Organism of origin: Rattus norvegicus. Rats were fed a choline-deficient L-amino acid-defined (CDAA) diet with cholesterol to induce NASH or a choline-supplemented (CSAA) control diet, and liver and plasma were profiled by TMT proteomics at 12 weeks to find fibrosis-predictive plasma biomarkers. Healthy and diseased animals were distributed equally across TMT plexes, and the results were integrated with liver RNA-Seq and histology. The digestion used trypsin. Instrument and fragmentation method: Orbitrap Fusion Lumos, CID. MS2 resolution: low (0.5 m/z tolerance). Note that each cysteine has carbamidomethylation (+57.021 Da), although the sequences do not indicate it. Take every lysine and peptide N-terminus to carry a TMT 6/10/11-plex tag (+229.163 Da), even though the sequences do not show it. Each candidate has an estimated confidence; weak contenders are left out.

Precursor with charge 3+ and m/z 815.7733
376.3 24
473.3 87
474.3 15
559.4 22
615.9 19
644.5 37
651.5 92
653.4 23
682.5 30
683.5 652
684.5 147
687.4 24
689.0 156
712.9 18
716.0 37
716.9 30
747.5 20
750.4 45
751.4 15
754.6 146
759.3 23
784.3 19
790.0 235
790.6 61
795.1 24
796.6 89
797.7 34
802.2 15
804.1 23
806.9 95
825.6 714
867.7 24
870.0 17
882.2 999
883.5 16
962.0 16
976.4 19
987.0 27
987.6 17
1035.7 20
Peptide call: GTDECAIESIAMAAIPIPK
How sure: 90%
Theoretical neutral mass: 2444.3061 Da; Error: -3.3 ppm; Explained intensity: 83%; Cleavages seen: 8 of 18; Source protein: Dipeptidyl peptidase 1 (Ctsc, P80067); Location: 443-461; Organism: Rattus norvegicus; Order not fixed by the main ion series: G1-I10, P16-I17
Identified fragments: 376.3 [y1]; 473.3 [y2]; 683.5 [y4]; 796.6 [y5]; 867.7 [y6]; 653.4 [b10^2]; 689.0 [b11^2]; 754.6 [b12^2]; 790.0 [b13^2]; 825.6 [b14^2]; 882.2 [b15^2]; 987.0 [b17^2]; 1035.7 [b18^2]; 644.5 [b10-18^2]; 474.3 [y2 13C]; 684.5 [y4 13C]; 797.7 [y5 13C]